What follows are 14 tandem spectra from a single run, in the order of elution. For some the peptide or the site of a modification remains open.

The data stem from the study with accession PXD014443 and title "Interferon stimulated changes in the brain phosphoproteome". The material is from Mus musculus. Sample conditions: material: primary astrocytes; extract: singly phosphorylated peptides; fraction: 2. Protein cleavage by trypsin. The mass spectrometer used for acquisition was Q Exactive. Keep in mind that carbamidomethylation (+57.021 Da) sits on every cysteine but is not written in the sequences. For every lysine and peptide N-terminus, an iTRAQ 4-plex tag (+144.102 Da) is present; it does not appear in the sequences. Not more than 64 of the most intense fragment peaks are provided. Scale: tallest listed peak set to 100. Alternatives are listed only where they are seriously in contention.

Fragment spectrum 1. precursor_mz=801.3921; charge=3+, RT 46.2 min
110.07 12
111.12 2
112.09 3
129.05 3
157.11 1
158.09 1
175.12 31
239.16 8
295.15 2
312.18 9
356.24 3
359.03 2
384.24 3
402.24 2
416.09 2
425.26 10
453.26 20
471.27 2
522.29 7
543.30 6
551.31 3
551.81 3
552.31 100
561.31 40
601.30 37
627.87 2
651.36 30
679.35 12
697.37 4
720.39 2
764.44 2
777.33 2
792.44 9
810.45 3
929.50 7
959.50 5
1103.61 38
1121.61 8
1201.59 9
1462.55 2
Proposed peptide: unknown
Precursor neutral mass: 2401.154 Da

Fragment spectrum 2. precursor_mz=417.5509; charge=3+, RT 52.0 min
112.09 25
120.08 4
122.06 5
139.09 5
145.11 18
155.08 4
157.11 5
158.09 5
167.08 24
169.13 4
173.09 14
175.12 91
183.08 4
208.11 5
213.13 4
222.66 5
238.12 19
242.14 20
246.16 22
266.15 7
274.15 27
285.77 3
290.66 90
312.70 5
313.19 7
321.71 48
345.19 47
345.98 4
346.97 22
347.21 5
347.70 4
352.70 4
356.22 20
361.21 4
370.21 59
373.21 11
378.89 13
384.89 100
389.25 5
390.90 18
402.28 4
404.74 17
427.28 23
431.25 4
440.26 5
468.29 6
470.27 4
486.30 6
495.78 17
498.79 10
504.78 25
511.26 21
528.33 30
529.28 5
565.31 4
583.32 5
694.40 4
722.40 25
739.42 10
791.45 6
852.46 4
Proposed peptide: EAPS[Phospho]PTLRR 85% / something else 15%
Chemical formula: C47[13C]3H88N16[15N]O18P
Monoisotopic mass: 1249.6302 Da
Bond coverage: 5 of 8
Protein's organism: Mus musculus
Precursor neutral mass: 1249.631 Da
Marked peaks:
* 175.12 = y1
* 222.66 = y3++
* 321.71 = y5++
* 274.15 = b1
* 345.19 = b2
* 157.11 = y1-H2O
* 158.09 = y1-NH3
* 427.28 = y3-NH3
* 528.33 = y4-NH3
* 312.70 = y5-H2O++
* 313.19 = y5-NH3++
* 356.22 = y6-H3PO4++
* 404.74 = y7-H3PO4++
* 440.26 = y8-H3PO4++
* 511.26 = b4-H3PO4
* 246.16 = a1
* 384.89 = precursor-H3PO4+++
* 468.29 = internal PTLR
* 112.09 = Imm-R-NH3
* 145.11 = whole tag

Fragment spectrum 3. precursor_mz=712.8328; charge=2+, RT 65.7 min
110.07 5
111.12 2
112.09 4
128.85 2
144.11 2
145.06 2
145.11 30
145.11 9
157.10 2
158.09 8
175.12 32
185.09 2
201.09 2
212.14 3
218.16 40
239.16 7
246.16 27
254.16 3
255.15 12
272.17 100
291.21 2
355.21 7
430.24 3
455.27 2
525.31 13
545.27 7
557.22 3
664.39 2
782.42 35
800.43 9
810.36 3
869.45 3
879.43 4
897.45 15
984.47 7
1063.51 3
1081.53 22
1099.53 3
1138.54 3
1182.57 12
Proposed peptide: no reliable match
Precursor neutral mass: 1423.651 Da

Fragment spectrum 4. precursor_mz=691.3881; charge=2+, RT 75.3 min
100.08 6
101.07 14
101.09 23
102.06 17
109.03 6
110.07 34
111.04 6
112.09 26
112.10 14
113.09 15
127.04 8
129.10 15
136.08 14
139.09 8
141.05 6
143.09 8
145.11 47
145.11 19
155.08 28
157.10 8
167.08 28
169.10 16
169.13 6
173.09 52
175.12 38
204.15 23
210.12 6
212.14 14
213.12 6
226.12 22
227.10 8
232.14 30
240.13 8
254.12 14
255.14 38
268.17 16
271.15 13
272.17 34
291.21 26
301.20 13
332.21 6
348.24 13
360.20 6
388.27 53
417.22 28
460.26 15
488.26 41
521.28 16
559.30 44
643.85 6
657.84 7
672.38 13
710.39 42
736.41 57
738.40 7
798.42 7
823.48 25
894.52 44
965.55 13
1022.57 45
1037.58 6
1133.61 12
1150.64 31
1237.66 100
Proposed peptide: STRFSTRGLGR 30% / SVANNAPQALPR 5% / something else 65%
More than one sequence is compatible with the scan.
Precursor neutral mass: 1380.762 Da
Marked peaks (best match):
* 175.12 = y1
* 232.14 = b1
* 1037.58 = b8
* 1150.64 = b9
* 1133.61 = b9-NH3
* 204.15 = a1
* 112.09 = Imm-R-NH3
* 145.11 = whole tag

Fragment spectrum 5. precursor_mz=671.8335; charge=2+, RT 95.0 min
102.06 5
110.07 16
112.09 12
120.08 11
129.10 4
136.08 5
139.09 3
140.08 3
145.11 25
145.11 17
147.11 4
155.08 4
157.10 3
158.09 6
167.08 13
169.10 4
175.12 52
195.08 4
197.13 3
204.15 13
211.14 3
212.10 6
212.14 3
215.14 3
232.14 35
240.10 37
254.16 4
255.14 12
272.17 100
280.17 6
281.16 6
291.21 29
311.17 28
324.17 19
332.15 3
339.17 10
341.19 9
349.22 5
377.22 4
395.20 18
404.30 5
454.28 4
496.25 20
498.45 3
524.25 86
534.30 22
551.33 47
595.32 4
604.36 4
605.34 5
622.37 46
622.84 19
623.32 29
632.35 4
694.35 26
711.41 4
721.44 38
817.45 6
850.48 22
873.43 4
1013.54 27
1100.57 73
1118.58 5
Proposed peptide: no peptide assigned
Precursor neutral mass: 1341.652 Da

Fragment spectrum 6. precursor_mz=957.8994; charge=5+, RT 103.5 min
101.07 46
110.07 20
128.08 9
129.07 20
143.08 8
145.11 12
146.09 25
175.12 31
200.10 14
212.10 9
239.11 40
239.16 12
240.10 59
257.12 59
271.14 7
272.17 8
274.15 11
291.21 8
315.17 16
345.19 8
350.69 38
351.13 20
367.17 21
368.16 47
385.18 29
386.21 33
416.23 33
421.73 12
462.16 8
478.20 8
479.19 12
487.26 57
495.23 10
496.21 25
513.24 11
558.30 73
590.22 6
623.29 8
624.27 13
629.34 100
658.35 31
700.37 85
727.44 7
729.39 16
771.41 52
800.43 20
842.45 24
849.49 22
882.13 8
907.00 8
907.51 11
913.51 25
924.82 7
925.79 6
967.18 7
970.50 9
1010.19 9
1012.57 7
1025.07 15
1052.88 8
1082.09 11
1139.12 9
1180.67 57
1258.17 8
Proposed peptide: no peptide assigned
Precursor neutral mass: 4784.461 Da

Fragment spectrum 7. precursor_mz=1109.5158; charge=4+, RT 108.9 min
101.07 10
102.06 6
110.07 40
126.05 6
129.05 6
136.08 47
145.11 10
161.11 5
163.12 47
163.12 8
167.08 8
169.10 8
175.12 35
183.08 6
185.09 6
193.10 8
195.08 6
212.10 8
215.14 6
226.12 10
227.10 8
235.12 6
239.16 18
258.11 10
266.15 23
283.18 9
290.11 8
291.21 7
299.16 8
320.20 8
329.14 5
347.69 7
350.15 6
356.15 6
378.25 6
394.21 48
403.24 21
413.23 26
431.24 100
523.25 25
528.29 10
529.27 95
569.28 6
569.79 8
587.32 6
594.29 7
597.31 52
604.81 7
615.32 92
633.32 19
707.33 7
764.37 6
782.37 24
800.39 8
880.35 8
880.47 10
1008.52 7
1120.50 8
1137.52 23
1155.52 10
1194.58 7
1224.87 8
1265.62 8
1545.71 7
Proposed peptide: unknown
Precursor neutral mass: 4434.034 Da

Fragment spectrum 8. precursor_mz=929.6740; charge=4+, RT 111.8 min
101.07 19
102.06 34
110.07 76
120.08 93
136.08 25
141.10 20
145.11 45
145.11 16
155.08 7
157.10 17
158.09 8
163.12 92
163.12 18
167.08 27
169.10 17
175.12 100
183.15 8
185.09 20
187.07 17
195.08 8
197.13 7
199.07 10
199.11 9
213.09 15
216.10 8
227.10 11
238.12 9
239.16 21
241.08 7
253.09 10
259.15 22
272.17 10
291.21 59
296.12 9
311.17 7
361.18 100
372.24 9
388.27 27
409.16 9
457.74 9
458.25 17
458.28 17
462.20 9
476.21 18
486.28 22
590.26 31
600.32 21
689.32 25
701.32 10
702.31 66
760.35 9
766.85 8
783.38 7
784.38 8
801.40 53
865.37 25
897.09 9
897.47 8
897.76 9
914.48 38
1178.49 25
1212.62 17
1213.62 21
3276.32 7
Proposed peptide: unidentified
Precursor neutral mass: 3714.667 Da

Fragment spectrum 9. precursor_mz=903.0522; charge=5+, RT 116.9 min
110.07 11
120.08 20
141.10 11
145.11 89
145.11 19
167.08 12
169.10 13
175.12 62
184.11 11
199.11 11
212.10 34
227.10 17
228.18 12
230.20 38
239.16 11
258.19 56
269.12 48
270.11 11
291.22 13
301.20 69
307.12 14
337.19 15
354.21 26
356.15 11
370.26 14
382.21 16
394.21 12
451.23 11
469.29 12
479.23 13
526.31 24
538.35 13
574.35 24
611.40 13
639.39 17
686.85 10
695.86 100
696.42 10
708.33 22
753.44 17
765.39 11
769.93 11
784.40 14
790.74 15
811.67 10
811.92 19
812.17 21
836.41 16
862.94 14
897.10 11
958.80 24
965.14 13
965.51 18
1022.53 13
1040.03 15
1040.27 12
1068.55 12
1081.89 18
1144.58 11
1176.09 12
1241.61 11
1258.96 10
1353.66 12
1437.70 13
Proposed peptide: unidentified
Precursor neutral mass: 4510.225 Da

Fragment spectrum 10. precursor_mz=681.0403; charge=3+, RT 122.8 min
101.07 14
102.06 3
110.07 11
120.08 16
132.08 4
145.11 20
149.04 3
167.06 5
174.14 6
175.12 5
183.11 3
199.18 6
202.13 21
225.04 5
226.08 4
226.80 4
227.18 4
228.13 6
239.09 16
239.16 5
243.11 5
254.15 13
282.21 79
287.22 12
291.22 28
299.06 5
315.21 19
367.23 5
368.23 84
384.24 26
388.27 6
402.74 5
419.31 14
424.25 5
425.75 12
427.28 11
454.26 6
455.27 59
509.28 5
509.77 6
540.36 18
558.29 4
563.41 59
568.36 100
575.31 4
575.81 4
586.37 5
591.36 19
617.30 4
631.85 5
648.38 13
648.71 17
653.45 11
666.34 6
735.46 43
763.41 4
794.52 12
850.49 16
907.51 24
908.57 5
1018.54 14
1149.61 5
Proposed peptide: none found
Precursor neutral mass: 2040.099 Da

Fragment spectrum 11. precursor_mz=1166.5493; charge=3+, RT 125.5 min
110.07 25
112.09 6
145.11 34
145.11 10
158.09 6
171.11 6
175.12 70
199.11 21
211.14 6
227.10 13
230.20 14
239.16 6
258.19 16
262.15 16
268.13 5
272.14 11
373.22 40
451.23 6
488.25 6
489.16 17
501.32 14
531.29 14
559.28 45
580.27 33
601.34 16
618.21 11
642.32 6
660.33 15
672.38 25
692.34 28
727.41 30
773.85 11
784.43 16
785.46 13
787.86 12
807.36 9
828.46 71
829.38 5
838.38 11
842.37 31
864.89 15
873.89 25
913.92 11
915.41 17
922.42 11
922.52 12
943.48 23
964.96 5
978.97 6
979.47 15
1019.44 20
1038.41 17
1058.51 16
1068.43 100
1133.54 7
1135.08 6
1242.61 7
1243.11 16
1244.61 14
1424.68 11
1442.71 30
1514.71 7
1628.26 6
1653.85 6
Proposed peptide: none found
Precursor neutral mass: 3496.626 Da

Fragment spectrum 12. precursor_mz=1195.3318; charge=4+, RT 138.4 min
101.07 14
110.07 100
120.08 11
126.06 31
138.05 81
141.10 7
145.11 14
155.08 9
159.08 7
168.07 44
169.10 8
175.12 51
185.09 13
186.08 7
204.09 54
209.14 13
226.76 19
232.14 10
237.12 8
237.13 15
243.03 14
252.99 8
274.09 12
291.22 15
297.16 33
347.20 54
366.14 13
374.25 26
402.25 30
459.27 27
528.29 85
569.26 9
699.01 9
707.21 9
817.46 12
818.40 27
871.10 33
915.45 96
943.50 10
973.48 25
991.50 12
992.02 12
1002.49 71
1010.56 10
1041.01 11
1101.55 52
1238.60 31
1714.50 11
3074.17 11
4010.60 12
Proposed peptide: no peptide assigned
Precursor neutral mass: 4777.298 Da

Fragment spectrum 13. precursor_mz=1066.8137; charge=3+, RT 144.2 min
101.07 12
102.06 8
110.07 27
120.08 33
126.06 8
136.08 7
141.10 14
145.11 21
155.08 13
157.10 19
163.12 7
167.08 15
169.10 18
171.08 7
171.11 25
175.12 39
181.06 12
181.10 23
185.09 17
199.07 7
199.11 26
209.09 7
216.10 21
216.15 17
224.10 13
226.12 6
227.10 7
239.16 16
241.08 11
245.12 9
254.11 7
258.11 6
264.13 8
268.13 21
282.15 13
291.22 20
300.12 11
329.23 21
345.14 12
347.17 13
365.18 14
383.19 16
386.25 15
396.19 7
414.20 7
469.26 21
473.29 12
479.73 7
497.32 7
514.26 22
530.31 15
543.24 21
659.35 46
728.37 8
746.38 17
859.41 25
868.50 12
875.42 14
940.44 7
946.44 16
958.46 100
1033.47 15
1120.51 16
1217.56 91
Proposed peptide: unknown
Precursor neutral mass: 3197.419 Da

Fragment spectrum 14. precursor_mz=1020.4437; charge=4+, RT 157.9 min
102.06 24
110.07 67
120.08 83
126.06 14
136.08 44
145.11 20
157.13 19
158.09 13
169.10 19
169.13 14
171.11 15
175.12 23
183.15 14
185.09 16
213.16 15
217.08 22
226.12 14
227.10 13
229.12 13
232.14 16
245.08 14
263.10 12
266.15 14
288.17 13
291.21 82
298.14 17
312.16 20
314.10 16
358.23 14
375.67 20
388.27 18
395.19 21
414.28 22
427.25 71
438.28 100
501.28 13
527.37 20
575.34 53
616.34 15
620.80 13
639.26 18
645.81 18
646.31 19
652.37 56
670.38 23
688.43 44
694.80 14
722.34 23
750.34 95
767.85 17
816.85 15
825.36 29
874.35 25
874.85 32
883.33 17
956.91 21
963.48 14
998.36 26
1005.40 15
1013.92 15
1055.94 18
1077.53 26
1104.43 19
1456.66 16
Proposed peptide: unknown
Precursor neutral mass: 4077.746 Da